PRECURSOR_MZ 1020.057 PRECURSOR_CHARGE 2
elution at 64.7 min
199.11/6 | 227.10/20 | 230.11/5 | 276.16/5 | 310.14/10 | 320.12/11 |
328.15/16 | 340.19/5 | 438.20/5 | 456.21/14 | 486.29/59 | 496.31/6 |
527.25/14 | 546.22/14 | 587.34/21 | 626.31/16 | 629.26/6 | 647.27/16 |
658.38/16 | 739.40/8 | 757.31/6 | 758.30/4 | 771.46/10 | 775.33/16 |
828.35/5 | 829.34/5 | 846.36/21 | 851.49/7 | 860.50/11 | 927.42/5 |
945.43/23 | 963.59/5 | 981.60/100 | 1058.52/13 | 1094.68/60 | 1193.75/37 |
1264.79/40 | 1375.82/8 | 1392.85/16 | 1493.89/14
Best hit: FGDPETQAVLPLLATPLEK (prob. 0.99)
Chemical formula: C94H151N21O29
From protein: Phosphoribosylamine--glycine ligase (purD, P74232)
Precursor neutral mass: 2038.099 Da
Residues the ladder does not order: F1-D3, P4-E5, P11-L12, P16-L17, E18-K19
Fragment matches:
y(2)+	276.16
y(4)+	486.29
y(5)+	587.34
y(6)+	658.38
y(7)+	771.46
y(9)+	981.60
y(10)+	1094.68
y(11)+	1193.75
y(12)+	1264.79
y(13)+	1392.85
y(14)+	1493.89
y(16)++	860.50
b(3)+	320.12
b(5)+	546.22
b(6)+	647.27
b(7)+	775.33
b(8)+	846.36
b(9)+	945.43
b(10)+	1058.52
y(9)-H2O+	963.59
y(13)-NH3+	1375.82
y(16)-H2O++	851.49
b(6)-H2O+	629.26
b(7)-H2O+	757.31
b(7)-NH3+	758.30
b(8)-H2O+	828.35
b(9)-H2O+	927.42
int. TP	199.11
int. PE	227.10
int. TQ	230.11
int. PET-H2O	310.14
int. PET	328.15
int. PLE	340.19
int. PETQ	456.21
int. PLLAT	496.31
int. PETQA	527.25
int. PETQAV	626.31

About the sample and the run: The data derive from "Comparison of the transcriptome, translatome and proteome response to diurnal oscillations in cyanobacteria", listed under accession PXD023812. This sample is of Synechocystis sp. PCC 6803 substr. GT-I origin. Recorded for this sample: strain: PCC 6803 substrain GT-I; material: cells; medium: BG-11; setting: turbidostat photobioreactor, artificial day-night light regime, 7% CO2. Proteins were proteolysed with trypsin. Acquisition: HCD on Q Exactive HF.